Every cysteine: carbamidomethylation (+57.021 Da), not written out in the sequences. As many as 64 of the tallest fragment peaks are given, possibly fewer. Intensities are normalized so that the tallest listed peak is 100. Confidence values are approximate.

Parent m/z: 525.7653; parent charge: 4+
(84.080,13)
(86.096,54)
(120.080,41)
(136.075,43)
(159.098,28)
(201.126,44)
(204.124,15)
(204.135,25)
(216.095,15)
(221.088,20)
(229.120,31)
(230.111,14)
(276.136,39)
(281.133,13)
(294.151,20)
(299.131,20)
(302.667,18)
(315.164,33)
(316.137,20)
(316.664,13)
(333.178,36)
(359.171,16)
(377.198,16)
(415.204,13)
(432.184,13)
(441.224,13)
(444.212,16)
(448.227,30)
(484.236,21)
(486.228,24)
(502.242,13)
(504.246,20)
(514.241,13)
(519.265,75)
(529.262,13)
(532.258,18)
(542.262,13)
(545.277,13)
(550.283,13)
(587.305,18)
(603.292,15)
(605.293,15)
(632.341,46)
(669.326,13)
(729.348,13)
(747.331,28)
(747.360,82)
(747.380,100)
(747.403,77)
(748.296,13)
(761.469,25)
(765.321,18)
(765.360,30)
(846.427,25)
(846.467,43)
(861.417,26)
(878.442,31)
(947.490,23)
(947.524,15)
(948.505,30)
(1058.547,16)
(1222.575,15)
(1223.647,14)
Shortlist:
* YGINTTDIFQTVDLWEGK (99%)
Share of listed intensity explained: 42%; Bond coverage: 10 of 17; Protein match: Transgelin-2 (TAGLN2, P37802); Organism: Homo sapiens
Peak assignments: {"y6": 747.360, "y4": 519.265, "L/I immonium": 86.096, "y5": 632.341, "Y immonium": 136.075, "F immonium": 120.080, "y3": 333.178, "y3-H2O": 315.164, "b8": 878.442, "b4": 448.227, "b7-H2O": 747.331, "y2": 204.135, "y7": 846.427, "y8": 947.490, "b2": 221.088, "int(DIFQ)": 504.246, "int(QTVD)": 444.212, "y10-NH3^2+": 603.292, "y6-H2O": 729.348, "K-NH3 immonium": 84.080, "y9-H2O^2+": 529.262, "y7-NH3^2+": 415.204}

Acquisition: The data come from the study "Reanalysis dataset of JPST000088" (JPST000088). Taxon: Homo sapiens. Proteolysis: trypsin. Spectra from TripleTOF 5600.